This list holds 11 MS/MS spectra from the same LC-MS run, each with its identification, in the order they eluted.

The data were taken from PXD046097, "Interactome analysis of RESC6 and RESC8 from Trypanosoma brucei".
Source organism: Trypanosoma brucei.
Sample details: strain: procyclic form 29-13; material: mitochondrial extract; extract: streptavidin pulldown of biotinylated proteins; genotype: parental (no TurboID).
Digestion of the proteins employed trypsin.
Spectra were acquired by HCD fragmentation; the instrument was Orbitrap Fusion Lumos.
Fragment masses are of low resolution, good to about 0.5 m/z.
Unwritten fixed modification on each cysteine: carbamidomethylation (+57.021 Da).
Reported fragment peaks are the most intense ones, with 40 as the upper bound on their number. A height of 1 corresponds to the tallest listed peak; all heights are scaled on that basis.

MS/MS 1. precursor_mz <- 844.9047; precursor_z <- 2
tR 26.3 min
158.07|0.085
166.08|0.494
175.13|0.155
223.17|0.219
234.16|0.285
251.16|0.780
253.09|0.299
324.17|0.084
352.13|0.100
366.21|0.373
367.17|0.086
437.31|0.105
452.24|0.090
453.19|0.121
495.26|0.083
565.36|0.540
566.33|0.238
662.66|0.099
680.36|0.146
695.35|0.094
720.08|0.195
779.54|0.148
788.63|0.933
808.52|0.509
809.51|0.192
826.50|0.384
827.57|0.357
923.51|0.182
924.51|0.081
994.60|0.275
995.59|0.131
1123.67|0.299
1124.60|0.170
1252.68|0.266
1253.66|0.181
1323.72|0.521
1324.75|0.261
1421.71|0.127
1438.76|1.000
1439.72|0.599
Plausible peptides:
- IHDAEEADKDLYNR | 99%
Mods: none
Share of listed intensity explained: 82%
Annotated peaks: 175.13 y1 +R | 452.24 y3 +YN | 565.36 y4 +L | 680.36 y5 +D | 808.52 y6 +K | 923.51 y7 +D | 994.60 y8 +A | 1123.67 y9 +E | 1252.68 y10 +E | 1323.72 y11 +A | 662.66 y11++ | 1438.76 y12 +D | 720.08 y12++ | 788.63 y13++ +H | 251.16 b2 +IH | 366.21 b3 +D | 437.31 b4 +A | 566.33 b5 +E | 695.35 b6 +E | 1124.60 b10 | 1421.71 y12-NH3 | 779.54 y13-H2O++ | 234.16 b2-NH3 | 223.17 a2 | 367.17 b3 iso1 | 809.51 y6 iso1 | 924.51 y7 iso1 | 995.59 y8 iso1 | 1253.66 y10 iso1 | 1324.75 y11 iso1 | 1439.72 y12 iso1

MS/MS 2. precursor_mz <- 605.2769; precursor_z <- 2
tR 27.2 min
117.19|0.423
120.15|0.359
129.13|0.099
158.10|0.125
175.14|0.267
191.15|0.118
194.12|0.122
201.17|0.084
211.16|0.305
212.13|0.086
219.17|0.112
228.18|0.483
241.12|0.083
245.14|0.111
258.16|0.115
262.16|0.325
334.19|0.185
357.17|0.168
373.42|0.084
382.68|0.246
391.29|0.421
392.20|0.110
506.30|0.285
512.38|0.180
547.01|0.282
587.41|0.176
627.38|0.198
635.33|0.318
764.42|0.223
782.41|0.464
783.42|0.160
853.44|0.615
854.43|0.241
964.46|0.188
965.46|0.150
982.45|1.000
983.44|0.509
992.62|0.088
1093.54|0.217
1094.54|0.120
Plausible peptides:
- VQEAFEDESR | 99%
Mods: none
Share of listed intensity explained: 77%
Annotated peaks: 175.14 y1 +R | 262.16 y2 +S | 391.29 y3 +E | 506.30 y4 +D | 635.33 y5 +E | 782.41 y6 +F | 853.44 y7 +A | 982.45 y8 +E | 228.18 b2 +VQ | 357.17 b3 +E | 158.10 y1-NH3 | 245.14 y2-NH3 | 764.42 y6-H2O | 382.68 y6-H2O++ | 964.46 y8-H2O | 1093.54 y9-NH3 | 547.01 y9-H2O++ | 211.16 b2-NH3 | 120.15 imm. F | 392.20 y3 iso1 | 783.42 y6 iso1 | 854.43 y7 iso1 | 983.44 y8 iso1 | 1094.54 y9-NH3 iso1

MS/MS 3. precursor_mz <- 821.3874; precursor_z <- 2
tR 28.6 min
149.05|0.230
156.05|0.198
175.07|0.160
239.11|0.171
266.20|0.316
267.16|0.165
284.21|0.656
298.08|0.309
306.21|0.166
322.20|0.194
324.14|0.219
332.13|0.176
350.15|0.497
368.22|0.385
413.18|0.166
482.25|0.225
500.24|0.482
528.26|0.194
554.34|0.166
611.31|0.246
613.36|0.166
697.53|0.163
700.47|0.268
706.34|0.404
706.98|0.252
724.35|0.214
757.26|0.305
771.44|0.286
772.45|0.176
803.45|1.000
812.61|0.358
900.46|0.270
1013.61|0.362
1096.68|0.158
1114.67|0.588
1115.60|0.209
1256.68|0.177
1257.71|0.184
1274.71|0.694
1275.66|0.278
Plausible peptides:
- ETHCTLEASLSEHK | 99%
Mods: only the fixed ones
Share of listed intensity explained: 71%
Annotated peaks: 284.21 y2 +HK | 413.18 y3 +E | 500.24 y4 +S | 613.36 y5 +L | 700.47 y6 +S | 771.44 y7 +A | 900.46 y8 +E | 1013.61 y9 +L | 1114.67 y10 +T | 1274.71 y11 +C | 706.34 y12++ +H | 757.26 y13++ +T | 368.22 b3 +ETH | 528.26 b4 +C | 266.20 y2-H2O | 482.25 y4-H2O | 1096.68 y10-H2O | 1256.68 y11-H2O | 1257.71 y11-NH3 | 697.53 y12-H2O++ | 350.15 b3-H2O | 611.31 b5-H2O | 724.35 b6-H2O | 812.61 precursor-H2O++ | 772.45 y7 iso1 | 1115.60 y10 iso1 | 1275.66 y11 iso1

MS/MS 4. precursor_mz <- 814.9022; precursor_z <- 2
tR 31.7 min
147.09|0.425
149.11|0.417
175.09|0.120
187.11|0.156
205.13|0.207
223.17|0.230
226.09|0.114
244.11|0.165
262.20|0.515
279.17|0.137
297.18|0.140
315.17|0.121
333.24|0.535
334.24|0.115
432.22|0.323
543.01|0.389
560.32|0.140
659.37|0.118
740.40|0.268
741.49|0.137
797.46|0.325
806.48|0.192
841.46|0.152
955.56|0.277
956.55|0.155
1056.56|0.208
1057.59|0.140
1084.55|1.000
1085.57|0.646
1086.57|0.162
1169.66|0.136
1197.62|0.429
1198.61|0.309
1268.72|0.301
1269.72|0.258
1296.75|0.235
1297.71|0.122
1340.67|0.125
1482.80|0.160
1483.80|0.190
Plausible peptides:
- RAYYGETNEIVADK | 99%
Mods: none
Share of listed intensity explained: 68%
Annotated peaks: 147.09 y1 +K | 262.20 y2 +D | 333.24 y3 +A | 432.22 y4 +V | 740.40 b6 | 841.46 b7 +T | 955.56 b8 +N | 1084.55 b9 +E | 543.01 b9++ | 1197.62 b10 +I | 1296.75 b11 +V | 1482.80 b13 +AD | 244.11 y2-H2O | 315.17 y3-H2O | 1056.56 a9 | 1169.66 a10 | 1268.72 a11 | 741.49 b6 iso1 | 956.55 b8 iso1 | 1085.57 b9 iso1 | 1198.61 b10 iso1 | 1297.71 b11 iso1

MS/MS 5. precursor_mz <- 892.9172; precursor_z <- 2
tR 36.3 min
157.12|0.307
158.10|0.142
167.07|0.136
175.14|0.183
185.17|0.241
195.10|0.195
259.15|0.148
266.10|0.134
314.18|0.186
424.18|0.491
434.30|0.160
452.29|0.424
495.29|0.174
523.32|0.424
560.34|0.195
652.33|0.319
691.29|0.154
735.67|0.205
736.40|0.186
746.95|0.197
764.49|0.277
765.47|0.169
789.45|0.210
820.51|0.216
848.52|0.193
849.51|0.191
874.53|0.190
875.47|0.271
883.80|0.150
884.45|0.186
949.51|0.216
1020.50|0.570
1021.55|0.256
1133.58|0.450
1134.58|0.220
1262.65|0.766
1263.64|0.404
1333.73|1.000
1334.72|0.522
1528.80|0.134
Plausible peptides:
- SGIGHAELAEEENLCR | 99%
Mods: only the fixed ones
Share of listed intensity explained: 66%
Annotated peaks: 175.14 y1 +R | 691.29 y5 | 820.51 y6 +E | 949.51 y7 +E | 1020.50 y8 +A | 1133.58 y9 +L | 1262.65 y10 +E | 1333.73 y11 +A | 764.49 y13++ +GH | 452.29 b5 | 523.32 b6 +A | 652.33 b7 +E | 765.47 b8 +L | 157.12 y1-H2O | 434.30 b5-H2O | 495.29 a6 | 883.80 precursor-H2O++ | 1021.55 y8 iso1 | 1134.58 y9 iso1 | 1263.64 y10 iso1 | 1334.72 y11 iso1

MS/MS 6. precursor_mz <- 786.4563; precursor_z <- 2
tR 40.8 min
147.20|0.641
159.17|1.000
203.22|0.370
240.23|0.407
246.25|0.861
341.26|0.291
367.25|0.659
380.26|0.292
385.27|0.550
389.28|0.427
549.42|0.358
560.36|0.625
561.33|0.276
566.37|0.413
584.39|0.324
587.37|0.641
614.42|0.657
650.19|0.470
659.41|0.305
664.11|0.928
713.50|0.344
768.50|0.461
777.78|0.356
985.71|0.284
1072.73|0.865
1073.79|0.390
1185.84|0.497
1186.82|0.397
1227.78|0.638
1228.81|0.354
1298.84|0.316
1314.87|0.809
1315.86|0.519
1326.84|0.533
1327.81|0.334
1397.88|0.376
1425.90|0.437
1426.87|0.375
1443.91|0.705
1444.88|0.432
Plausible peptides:
- KEELSLIREEVVK | 99%
Mods: none
Share of listed intensity explained: 64%
Annotated peaks: 147.20 y1 +K | 246.25 y2 +V | 380.26 y6++ | 985.71 y8 +LI | 1072.73 y9 +S | 1185.84 y10 +L | 1314.87 y11 +E | 1443.91 y12 +E | 587.37 b5 | 1227.78 b10 | 614.42 b10++ | 1326.84 b11 +V | 664.11 b11++ | 1425.90 b12 +V | 240.23 b2-H2O | 713.50 b12++ or y12-H2O++ | 777.78 precursor-H2O++ | 1073.79 y9 iso1 | 1186.82 y10 iso1 | 1228.81 b10 iso1 | 1315.86 y11 iso1 | 1327.81 b11 iso1 | 1426.87 b12 iso1 | 1444.88 y12 iso1

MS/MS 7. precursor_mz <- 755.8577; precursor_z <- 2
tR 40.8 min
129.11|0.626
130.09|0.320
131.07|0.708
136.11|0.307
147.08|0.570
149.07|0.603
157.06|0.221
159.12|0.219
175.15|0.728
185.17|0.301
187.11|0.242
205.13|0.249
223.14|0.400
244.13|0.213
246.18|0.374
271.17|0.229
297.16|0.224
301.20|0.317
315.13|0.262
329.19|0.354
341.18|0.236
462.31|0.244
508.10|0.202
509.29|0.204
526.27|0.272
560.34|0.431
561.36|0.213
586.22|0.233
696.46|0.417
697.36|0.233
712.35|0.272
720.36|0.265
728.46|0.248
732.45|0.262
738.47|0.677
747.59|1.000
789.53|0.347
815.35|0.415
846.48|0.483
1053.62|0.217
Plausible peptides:
- RGDEQNDNFFIR | 90%
Mods: none
Share of listed intensity explained: 28%
Annotated peaks: 175.15 y1 +R | 696.46 y5 | 1053.62 y8 +QND | 329.19 b3 +RGD | 586.22 b5 +EQ | 815.35 b7 +ND | 157.06 y1-H2O | 271.17 y2-NH3 | 129.11 a1 | 301.20 a3 | 697.36 y5 iso1

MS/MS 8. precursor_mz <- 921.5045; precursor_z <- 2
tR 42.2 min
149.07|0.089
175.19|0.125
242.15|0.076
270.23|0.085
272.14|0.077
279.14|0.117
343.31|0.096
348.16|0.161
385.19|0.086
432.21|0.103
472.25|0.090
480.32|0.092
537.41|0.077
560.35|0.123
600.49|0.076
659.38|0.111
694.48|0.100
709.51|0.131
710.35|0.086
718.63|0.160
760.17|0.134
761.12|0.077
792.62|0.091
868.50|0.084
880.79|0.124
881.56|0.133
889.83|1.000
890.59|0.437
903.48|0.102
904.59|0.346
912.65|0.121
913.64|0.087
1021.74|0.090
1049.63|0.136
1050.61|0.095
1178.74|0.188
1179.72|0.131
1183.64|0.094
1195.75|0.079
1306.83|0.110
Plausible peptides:
- RLPIGPMNAVEKEM[Oxidation]LK | 90%
Mods: oxidation on M14
Share of listed intensity explained: 22%
Annotated peaks: 270.23 b2 +RL | 480.32 b4 +PI | 537.41 b5 +G | 1049.63 b10 | 1178.74 b11 +E | 1306.83 b12 +K | 718.63 b13++ +E | 1021.74 a10 | 912.65 precursor-H2O++ | 1050.61 b10 iso1 | 1179.72 b11 iso1

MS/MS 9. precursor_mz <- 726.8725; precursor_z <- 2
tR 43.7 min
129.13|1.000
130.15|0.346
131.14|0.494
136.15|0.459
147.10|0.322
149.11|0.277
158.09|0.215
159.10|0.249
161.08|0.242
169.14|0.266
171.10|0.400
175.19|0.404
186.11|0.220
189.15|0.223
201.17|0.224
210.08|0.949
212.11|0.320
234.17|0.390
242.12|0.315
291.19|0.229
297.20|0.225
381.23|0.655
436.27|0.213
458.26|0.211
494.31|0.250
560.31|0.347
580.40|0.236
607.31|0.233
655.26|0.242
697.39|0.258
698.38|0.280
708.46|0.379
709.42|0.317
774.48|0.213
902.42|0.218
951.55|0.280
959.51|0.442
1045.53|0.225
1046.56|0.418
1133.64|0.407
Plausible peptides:
- TSANQTQDLIFSK | 99%
Mods: none
Share of listed intensity explained: 35%
Annotated peaks: 147.10 y1 +K | 234.17 y2 +S | 381.23 y3 +F | 494.31 y4 +I | 607.31 y5 +L | 951.55 y8 +TQD | 189.15 b2 +TS | 959.51 b9 | 129.13 y1-H2O | 171.10 b2-H2O | 242.12 b3-H2O | 161.08 a2

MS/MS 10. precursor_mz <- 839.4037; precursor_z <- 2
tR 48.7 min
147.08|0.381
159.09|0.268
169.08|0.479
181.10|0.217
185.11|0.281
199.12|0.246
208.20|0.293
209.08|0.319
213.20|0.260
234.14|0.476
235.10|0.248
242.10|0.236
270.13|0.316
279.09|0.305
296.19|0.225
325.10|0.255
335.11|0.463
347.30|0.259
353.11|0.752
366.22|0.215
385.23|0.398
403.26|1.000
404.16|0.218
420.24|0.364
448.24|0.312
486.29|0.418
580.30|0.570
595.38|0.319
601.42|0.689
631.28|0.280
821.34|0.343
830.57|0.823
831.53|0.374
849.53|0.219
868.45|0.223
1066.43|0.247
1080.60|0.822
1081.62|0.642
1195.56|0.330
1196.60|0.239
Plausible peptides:
- QPGSIDPDASDFTLSK | 99%
Mods: none
Share of listed intensity explained: 46%
Annotated peaks: 147.08 y1 +K | 234.14 y2 +S | 347.30 y3 +L | 448.24 y4 +T | 595.38 y5 +F | 868.45 y8 +ASD | 1080.60 y10 +PD | 1195.56 y11 +D | 208.20 b2-H2O | 209.08 b2-NH3 | 353.11 b4-NH3 | 580.30 b6-H2O | 1066.43 b11-NH3 | 830.57 precursor-H2O++ | 1081.62 y10 iso1 | 1196.60 y11 iso1

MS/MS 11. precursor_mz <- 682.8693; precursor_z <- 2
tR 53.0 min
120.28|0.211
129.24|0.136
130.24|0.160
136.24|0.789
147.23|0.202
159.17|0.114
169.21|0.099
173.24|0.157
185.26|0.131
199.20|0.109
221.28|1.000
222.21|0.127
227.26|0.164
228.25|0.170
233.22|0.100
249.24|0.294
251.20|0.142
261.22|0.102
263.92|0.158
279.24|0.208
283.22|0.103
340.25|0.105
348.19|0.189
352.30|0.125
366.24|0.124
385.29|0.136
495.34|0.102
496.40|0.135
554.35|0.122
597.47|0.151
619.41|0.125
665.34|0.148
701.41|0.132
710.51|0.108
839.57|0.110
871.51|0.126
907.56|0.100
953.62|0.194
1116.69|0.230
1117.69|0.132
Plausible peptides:
- TFYNELTHLVK | 99%
Mods: none
Share of listed intensity explained: 55%
Annotated peaks: 147.23 y1 +K | 496.40 y4 +HLV | 597.47 y5 +T | 710.51 y6 +L | 839.57 y7 +E | 953.62 y8 +N | 1116.69 y9 +Y | 249.24 b2 +TF | 129.24 y1-H2O | 130.24 y1-NH3 | 228.25 y2-H2O | 221.28 a2 | 120.28 imm. F | 136.24 imm. Y | 1117.69 y9 iso1